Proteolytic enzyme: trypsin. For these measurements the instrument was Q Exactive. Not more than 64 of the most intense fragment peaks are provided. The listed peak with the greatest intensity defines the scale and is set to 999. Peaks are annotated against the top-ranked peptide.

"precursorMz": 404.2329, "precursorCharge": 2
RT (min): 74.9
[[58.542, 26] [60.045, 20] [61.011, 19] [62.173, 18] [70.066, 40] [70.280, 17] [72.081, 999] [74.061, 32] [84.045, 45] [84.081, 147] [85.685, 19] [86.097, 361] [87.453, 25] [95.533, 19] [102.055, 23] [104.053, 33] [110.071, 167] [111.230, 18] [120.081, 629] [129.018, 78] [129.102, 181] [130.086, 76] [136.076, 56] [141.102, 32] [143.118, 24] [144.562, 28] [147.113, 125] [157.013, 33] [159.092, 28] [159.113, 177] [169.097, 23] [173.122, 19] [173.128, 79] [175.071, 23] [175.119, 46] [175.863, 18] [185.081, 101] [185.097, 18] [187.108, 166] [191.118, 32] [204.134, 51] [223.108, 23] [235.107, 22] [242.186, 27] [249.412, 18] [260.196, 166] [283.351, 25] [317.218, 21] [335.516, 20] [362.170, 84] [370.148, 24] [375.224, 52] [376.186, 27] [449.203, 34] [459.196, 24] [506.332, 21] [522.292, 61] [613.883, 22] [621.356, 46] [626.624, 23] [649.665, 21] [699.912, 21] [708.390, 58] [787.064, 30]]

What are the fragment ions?
y1 147.113
y2 260.196
y3 375.224
y4 522.292
y5 621.356
y6 708.390
b2 187.108
y1-H2O 129.102
y1-NH3 130.086
y2-H2O 242.186
b2-H2O 169.097
a2 159.113
internal VFD 362.170
internal FDL 376.186
internal SVFD 449.203
S immonium 60.045
V immonium 72.081
K-NH3 immonium 84.081
L/I immonium 86.097
F immonium 120.081

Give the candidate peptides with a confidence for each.
VSVFDLK
Estimated probability: 99%
Other candidates: none

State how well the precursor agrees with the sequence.
Theoretical m/z 404.2342; mass error -3.2 ppm.

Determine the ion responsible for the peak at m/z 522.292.
The peak at m/z 522.292 belongs to y4, i.e. the last 4 residues (FDLK), charge 1+.

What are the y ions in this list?
y1, y2, y3, y4, y5 and y6.

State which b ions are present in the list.
b2.